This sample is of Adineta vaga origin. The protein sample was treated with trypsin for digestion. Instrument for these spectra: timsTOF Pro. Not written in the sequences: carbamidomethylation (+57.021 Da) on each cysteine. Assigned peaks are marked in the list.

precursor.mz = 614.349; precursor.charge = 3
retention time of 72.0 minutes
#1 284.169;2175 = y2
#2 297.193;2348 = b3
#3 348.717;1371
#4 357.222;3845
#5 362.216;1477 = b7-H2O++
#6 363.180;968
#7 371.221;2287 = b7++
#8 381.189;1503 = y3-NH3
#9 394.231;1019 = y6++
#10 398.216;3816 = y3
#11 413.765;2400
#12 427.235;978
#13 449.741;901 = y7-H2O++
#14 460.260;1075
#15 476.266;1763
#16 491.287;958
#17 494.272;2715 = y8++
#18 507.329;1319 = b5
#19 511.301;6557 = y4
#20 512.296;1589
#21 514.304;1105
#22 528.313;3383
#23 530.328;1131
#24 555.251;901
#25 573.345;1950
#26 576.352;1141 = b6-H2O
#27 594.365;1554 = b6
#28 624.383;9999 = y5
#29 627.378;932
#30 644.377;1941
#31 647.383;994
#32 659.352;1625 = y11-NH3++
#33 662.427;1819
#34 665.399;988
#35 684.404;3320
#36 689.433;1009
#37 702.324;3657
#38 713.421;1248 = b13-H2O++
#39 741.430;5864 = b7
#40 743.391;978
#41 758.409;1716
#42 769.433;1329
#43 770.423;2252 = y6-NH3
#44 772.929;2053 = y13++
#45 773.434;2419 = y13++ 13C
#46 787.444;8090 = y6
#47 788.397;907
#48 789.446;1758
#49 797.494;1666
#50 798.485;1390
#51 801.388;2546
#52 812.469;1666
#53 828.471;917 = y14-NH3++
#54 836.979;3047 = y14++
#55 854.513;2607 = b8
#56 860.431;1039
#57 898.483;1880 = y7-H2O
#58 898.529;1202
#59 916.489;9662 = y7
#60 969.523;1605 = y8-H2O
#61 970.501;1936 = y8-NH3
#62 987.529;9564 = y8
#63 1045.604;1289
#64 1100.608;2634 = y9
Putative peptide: PAKPISFLAEYLLNHK
Confidence: confident
Chemical formula: C88H137N21O22; Calculated mass: 1840.0247 Da; Intensity explained: 63%; Backbone bonds with an ion: 12 of 15; Observed mass: 1840.025 Da